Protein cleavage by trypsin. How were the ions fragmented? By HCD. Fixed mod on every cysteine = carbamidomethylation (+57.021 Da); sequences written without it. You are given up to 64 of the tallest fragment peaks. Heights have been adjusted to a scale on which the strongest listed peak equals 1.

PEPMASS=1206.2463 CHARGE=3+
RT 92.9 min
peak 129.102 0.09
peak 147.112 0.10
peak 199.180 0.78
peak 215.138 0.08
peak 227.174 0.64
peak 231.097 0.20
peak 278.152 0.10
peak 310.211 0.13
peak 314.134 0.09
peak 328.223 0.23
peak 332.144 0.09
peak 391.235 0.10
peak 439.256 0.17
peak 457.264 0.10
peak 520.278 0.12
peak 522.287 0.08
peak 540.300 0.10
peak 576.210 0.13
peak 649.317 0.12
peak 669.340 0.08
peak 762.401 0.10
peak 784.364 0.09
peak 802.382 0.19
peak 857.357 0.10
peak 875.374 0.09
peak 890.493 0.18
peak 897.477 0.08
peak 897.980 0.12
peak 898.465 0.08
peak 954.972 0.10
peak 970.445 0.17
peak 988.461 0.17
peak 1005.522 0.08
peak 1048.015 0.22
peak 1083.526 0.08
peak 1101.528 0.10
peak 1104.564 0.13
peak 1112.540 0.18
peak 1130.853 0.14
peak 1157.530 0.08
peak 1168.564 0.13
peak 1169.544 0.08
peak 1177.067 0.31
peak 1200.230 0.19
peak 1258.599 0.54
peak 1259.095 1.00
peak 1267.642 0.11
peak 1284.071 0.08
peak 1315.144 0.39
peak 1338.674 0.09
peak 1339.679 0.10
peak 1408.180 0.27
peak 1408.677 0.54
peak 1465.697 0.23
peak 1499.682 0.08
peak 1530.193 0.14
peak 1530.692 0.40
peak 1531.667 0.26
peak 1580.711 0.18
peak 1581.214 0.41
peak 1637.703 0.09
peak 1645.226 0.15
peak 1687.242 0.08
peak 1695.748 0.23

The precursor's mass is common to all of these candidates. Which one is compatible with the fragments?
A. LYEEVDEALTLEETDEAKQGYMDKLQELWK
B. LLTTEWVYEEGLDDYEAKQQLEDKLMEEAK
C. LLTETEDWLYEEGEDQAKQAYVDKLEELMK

C - LLTETEDWLYEEGEDQAKQAYVDKLEELMK. For the b and y ions, the match counts are 1 for A, 6 for B and 28 for C.

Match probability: 0.99
Ions assigned: y1-H2O (129.102); y1 (147.112); a2 (199.180); int. LT (215.138); b2 (227.174); int. TE (231.097); y2 (278.152); b3-H2O (310.211); int. TET-H2O (314.134); b3 (328.223); int. TET (332.144); y3 (391.235); b4-H2O (439.256); b4 (457.264); y4 (520.278); b5-H2O (540.300); y5 (649.317); b6-H2O (669.340); y6 (762.401); b7-H2O (784.364); b7 (802.382); y7 (890.493); y15++ (897.477); y15++ M+1 (897.980); y16++ (954.972); b8-H2O (970.445); b8 (988.461); y8 (1005.522); y18++ (1048.015); b9-H2O (1083.526); b9 (1101.528); y19++ (1112.540); y28+++ (1130.853); y20-NH3++ (1168.564); y20++ (1177.067); parent-H2O+++ (1200.230); y21++ (1258.599); y21++ M+1 (1259.095); y10 (1267.642); y22++ (1315.144); y11 (1338.674); y11 M+1 (1339.679); y23++ (1408.180); y23++ M+1 (1408.677); y24++ (1465.697); y25++ (1530.193); y25++ M+1 (1530.692); y26++ (1580.711); y26++ M+1 (1581.214); y27++ (1645.226); y28-NH3++ (1687.242)